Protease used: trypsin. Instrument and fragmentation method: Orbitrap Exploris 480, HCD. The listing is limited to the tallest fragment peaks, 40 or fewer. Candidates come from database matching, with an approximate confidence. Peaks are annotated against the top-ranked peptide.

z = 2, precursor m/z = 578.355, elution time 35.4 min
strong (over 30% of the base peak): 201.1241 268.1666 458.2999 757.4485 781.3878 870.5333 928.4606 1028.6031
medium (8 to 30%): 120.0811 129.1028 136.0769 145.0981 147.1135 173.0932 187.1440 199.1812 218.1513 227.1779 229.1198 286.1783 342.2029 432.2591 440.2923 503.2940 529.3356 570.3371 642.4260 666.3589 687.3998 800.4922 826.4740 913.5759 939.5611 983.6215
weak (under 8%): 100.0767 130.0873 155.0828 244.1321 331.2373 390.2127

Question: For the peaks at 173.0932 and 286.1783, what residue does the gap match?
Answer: Delta = 113.0851; match: leucine or isoleucine (L/I) (residue mass 113.0841).

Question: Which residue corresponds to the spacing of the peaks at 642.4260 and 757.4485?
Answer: The residue mass of aspartate (D) is 115.0269, which matches the gap of 115.0225.

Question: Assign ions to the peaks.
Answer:
* 129.1028 = y1-H2O
* 130.0873 = y1-NH3
* 145.0981 = a2
* 147.1135 = y1
* 155.0828 = b2-H2O
* 173.0932 = b2
* 199.1812 = IL-CO internal
* 201.1241 = LD-CO internal
* 227.1779 = IL internal
* 229.1198 = LD internal
* 268.1666 = b3-H2O
* 286.1783 = b3
* 342.2029 = ILD internal
* 440.2923 = y4-H2O
* 458.2999 = y4
* 529.3356 = y5
* 642.4260 = y6
* 757.4485 = y7
* 870.5333 = y8
* 983.6215 = y9

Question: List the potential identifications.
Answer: ATILDLAPTLK
Estimated confidence: near certain
Other contenders: none

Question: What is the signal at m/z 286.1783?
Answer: The peak at m/z 286.1783 belongs to b3, i.e. the first 3 residues (ATI), charge 1+.